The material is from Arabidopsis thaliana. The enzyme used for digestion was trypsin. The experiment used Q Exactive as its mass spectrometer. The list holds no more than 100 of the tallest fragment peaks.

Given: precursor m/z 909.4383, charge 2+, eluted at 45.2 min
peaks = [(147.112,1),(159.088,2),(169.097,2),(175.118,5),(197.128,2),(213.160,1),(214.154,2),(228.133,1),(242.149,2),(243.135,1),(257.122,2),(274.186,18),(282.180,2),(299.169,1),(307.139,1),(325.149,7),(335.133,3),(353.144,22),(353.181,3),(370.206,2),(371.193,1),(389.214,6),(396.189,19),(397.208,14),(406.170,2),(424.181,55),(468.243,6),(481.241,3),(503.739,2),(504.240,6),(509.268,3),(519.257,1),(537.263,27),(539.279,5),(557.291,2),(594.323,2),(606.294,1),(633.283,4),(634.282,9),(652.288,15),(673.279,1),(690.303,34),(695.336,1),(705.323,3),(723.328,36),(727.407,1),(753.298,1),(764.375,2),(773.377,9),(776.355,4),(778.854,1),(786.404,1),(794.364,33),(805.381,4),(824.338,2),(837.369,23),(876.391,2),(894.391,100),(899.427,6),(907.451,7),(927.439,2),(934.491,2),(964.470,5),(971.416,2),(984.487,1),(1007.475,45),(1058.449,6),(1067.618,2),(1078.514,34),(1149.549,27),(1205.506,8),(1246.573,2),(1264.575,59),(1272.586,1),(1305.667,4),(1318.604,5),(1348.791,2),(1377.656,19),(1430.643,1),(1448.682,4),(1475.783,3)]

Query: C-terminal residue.
Arginine, i.e. R.

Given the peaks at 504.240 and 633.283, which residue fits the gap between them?
The gap is 129.043, which matches glutamate (E), residue mass 129.043.

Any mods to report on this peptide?
Nope.

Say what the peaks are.
175.118 y1+; 274.186 y2+; 389.214 y3+; 504.240 y4+; 633.283 y5+; 690.303 y6+; 837.369 y7+; 894.391 y8+; 1007.475 y9+; 1078.514 y10+; 1149.549 y11+; 1264.575 y12+; 1377.656 y13+; 773.377 y15++; 673.279 y6-NH3+; 1246.573 y12-H2O+; 764.375 y15-H2O++; 353.144 b4-NH3+; 424.181 b5-NH3+; 537.263 b6-NH3+; 652.288 b7-NH3+; 723.328 b8-NH3+; 794.364 b9-NH3+; 907.451 b10-NH3+; 964.470 b11-NH3+; 169.097 int PA; 242.149 int ALG; 282.180 int PAL; 371.193 int ALDA; 397.208 int PALD; 468.243 int PALDA; 539.279 int PALDAA

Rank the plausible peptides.
QGSPALDAALGFGEDDVR
Confidence in the match: 0.99

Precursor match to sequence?
Compared with the calculated m/z (909.4369), the error amounts to +1.6 ppm.

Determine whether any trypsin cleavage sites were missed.
The peptide contains none.

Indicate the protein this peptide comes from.
Probable alpha,alpha-trehalose-phosphate synthase [UDP-forming] 11 (TPS11, Q9ZV48), residues 447 to 464; number of other genes with the same peptide: 3.